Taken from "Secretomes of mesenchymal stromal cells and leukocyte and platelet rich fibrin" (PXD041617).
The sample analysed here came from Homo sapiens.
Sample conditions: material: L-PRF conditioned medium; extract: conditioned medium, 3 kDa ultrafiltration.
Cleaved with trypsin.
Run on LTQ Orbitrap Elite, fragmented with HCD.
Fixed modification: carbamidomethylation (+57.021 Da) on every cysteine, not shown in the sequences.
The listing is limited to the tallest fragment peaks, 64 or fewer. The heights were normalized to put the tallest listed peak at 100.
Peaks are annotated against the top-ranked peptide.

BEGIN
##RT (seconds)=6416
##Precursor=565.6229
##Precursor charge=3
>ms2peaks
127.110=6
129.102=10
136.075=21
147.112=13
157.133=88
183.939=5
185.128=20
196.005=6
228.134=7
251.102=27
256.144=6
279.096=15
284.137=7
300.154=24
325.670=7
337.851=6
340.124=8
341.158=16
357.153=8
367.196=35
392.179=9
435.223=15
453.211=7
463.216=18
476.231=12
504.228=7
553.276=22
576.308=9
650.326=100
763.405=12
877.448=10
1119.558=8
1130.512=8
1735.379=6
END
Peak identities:
mz,ion
147.112,y1
367.196,y3
553.276,y4
650.326,y5
325.670,y5++
763.405,y6
877.448,y7
1119.558,y9
185.128,b2
300.154,b3
463.216,b4
576.308,b5
129.102,y1-H2O
157.133,a2
435.223,a4
228.134,int(IN)
251.102,int(DY-CO)
256.144,int(PW-CO)
279.096,int(DY)
284.137,int(PW)
341.158,int(PWG)
357.153,int(NQN)
392.179,int(IDY)
136.075,Imm-Y
Match: AIDYINQNLPWGYK [99%]
Modifications: none | Formula: C80H115N19O22 | Theoretical neutral mass: 1693.8464 Da | Precursor error: +0.3 ppm | Matched intensity: 88% | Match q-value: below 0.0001 | Protein match: Alpha-2-HS-glycoprotein (AHSG, P02765) | Organism: Homo sapiens | Measured neutral mass: 1693.847 Da | Termini: one end was not made by the enzyme | Residues whose order the peaks leave open: A1-I2, N6-Q7, G12-Y13